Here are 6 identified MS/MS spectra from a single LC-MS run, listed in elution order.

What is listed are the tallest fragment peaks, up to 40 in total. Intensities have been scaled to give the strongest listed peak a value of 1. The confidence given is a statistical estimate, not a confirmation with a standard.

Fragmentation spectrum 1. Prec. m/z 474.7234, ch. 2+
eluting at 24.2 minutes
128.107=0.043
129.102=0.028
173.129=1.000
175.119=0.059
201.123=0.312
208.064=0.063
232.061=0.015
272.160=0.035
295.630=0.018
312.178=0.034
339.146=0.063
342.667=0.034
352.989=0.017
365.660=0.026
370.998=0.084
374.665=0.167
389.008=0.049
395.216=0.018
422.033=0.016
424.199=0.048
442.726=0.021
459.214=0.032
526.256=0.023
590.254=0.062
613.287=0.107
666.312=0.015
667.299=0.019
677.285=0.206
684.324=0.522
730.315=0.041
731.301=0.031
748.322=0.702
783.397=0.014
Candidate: TVASMM[+15.9949]HR, highly likely; else TVASM[+15.9949]MHR, less likely
Same sequence; the site is what is uncertain.
Precursor mass error: +0.6 ppm
Neutral mass: 947.432 Da
Fragment annotation, assuming the first:
- 175.119: y1
- 312.178: y2
- 459.214: y3
- 590.254: y4
- 295.630: y4^2
- 677.285: y5
- 339.146: y5^2
- 748.322: y6
- 374.665: y6^2
- 424.199: y7^2
- 201.123: b2
- 272.160: b3
- 395.216: y3-CH4SO
- 526.256: y4-CH4SO
- 613.287: y5-CH4SO
- 684.324: y6-CH4SO
- 730.315: y6-H2O
- 731.301: y6-NH3
- 342.667: y6-CH4SO^2
- 365.660: y6-H2O^2
- 783.397: y7-CH4SO
- 173.129: a2
- 442.726: p-CH4SO^2

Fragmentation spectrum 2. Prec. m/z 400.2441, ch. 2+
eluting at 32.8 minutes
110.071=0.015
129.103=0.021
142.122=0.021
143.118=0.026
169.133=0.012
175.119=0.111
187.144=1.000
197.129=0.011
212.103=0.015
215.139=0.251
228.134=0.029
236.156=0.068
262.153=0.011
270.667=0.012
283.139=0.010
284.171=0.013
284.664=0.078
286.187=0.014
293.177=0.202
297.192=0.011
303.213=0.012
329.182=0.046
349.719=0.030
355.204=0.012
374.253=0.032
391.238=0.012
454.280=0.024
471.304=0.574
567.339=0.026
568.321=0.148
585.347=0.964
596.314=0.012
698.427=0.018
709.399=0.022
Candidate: TINPAKR, almost certain
Precursor mass error: +3.1 ppm
Neutral mass: 798.474 Da
Fragment annotation:
- 175.119: y1
- 303.213: y2
- 374.253: y3
- 471.304: y4
- 236.156: y4^2
- 585.347: y5
- 293.177: y5^2
- 698.427: y6
- 349.719: y6^2
- 215.139: b2
- 329.182: b3
- 286.187: y2-NH3
- 454.280: y4-NH3
- 568.321: y5-NH3
- 284.664: y5-NH3^2
- 197.129: b2-H2O
- 187.144: a2
- 391.238: p-H2O^2
- 212.103: internal-NP
- 228.134: internal-IN
- 283.139: internal-NPA
- 297.192: internal-PAK

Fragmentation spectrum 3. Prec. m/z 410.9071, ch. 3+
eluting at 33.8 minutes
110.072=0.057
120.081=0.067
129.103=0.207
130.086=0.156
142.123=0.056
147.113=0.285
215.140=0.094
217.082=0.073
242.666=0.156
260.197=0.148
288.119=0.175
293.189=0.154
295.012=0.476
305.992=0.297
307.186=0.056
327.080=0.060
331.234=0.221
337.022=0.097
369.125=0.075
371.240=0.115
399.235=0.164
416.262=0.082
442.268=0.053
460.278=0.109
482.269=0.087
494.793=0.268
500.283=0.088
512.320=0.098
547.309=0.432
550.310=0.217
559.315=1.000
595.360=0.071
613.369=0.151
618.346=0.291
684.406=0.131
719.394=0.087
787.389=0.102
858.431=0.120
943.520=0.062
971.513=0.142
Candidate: [+43.0058]-AKRITASEALK, highly likely
Precursor mass error: -7.9 ppm
Taxon: Homo sapiens
Neutral mass: 1229.699 Da
Fragment annotation:
- 147.113: y1
- 260.197: y2
- 331.234: y3
- 460.278: y4
- 547.309: y5
- 618.346: y6
- 719.394: y7
- 494.793: y9^2
- 129.103: y1-H2O
- 130.086: y1-NH3
- 442.268: y4-H2O
- 288.119: internal-ASE
- 371.240: internal-RIT

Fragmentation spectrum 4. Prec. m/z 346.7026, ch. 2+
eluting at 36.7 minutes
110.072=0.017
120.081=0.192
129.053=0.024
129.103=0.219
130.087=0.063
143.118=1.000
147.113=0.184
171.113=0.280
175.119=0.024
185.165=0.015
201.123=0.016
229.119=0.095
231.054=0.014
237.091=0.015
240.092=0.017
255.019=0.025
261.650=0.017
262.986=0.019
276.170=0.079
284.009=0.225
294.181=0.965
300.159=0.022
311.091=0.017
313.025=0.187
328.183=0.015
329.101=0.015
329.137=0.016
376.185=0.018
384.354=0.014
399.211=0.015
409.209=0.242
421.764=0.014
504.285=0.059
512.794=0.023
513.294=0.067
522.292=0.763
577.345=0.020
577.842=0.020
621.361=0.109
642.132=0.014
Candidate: AVIDFK, almost certain
Precursor mass error: +0.2 ppm
Neutral mass: 691.391 Da
Fragment annotation:
- 147.113: y1
- 294.181: y2
- 409.209: y3
- 522.292: y4
- 261.650: y4^2
- 621.361: y5
- 171.113: b2
- 129.103: y1-H2O
- 130.087: y1-NH3
- 276.170: y2-H2O
- 504.285: y4-H2O
- 143.118: a2
- 201.123: internal-ID-CO
- 229.119: internal-ID
- 376.185: internal-IDF
- 120.081: immonium F

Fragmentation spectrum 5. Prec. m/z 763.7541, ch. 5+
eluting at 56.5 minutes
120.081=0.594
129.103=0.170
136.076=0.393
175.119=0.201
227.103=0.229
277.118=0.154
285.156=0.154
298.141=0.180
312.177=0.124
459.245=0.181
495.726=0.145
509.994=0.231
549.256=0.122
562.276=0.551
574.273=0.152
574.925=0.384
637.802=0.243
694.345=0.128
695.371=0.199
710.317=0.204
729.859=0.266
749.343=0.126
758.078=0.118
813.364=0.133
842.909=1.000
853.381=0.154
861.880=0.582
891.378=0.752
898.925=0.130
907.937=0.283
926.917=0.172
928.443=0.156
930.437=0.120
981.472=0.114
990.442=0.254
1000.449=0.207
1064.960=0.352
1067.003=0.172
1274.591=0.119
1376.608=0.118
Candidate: N[+0.9840]GDFEAYTKIC[+57.0215]DPGLTAFEPEALGNLVEGMDFHR, highly likely
Precursor mass error: +1.3 ppm
Taxon: Homo sapiens
Neutral mass: 3813.734 Da
Fragment annotation:
- 175.119: y1
- 312.177: y2
- 459.245: y3
- 574.273: y4
- 891.378: y7
- 990.442: y8
- 495.726: y8^2
- 1274.591: y11
- 637.802: y11^2
- 694.345: y12^2
- 729.859: y13^2
- 842.909: y15^2
- 562.276: y15^3
- 1067.003: y19^2
- 898.925: y16-NH3^2
- 227.103: internal-EP
- 277.118: internal-FE
- 285.156: internal-LGN
- 298.141: internal-PEA
- 120.081: immonium F
- 136.076: immonium Y

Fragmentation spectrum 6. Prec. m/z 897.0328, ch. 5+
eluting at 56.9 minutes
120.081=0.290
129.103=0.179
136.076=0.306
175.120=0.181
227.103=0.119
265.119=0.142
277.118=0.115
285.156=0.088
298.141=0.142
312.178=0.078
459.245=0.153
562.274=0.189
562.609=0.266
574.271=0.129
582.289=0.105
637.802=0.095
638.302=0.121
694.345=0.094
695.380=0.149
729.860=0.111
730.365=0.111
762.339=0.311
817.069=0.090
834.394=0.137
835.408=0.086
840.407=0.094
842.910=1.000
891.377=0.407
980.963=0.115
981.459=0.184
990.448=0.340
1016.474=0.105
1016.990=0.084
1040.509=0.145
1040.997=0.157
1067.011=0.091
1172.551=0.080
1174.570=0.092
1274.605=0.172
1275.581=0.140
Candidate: [+42.0106]-LIEAVNNGDFEAYAKIC[+57.0215]DPGLTSFEPEALGNLVEGMDFHR, highly likely
Precursor mass error: +6.3 ppm
Taxon: Homo sapiens
Neutral mass: 4480.128 Da
Fragment annotation:
- 175.120: y1
- 312.178: y2
- 459.245: y3
- 574.271: y4
- 762.339: y6
- 891.377: y7
- 990.448: y8
- 1274.605: y11
- 637.802: y11^2
- 694.345: y12^2
- 729.860: y13^2
- 842.910: y15^2
- 562.274: y15^3
- 980.963: y17^2
- 834.394: y15-NH3^2
- 227.103: internal-EP
- 277.118: internal-FE
- 285.156: internal-AVN
- 298.141: internal-PEA
- 582.289: internal-PEALGN
- 120.081: immonium F
- 136.076: immonium Y
- 562.609: y15^3 iso1
- 638.302: y11^2 iso1
- 730.365: y13^2 iso1
- 981.459: y17^2 iso1

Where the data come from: Organism of origin: Homo sapiens. How were the ions fragmented? By HCD.